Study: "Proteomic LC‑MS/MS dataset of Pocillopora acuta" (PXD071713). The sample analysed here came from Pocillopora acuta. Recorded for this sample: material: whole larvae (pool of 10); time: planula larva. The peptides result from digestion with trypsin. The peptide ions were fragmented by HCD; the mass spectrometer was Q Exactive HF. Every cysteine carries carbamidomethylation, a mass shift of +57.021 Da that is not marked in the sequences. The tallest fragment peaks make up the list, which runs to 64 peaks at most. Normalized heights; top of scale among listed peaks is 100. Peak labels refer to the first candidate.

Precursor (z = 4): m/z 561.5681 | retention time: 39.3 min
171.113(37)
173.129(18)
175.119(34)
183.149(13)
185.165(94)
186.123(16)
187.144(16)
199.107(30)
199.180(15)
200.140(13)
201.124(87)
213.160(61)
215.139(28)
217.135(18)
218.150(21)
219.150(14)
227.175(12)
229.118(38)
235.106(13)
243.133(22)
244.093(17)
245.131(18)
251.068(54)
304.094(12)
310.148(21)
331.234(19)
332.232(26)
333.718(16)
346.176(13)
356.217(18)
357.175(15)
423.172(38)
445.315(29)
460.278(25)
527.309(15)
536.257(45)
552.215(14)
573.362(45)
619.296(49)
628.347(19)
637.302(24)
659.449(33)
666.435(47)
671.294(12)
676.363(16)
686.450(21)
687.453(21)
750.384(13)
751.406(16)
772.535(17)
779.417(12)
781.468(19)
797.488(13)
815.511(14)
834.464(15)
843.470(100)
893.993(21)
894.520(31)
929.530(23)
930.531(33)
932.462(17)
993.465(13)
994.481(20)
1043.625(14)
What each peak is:
  332.232 y3 +GKK
  445.315 y4 +I
  659.449 y6 +TI
  772.535 y7 +I
  843.470 y15(2+)
  893.993 y16(2+) +T
  213.160 b2 +IV
  834.464 y15-H2O(2+)
  185.165 a2
  346.176 internal FPT
  356.217 internal ELI
Proposed sequence: IVFPTPSDEDKELITIIGKK
How sure: very likely, 90%
Chemical formula: C103H171N23O32; Monoisotopic mass: 2242.2461 Da; Explained intensity: 25%; Cleavages seen: 7 of 19; From protein: K Homology domain-containing protein (PMEA_00017153, A0AAU9VSH4); Residues: 772-791
Probably co-isolated: HNGNLTLDQIIEIAK/3 at m/z 560.31, with y2 218.150, y3 331.234, y4 460.278, b5 536.257, y5 573.362, y6 686.450, y8 929.530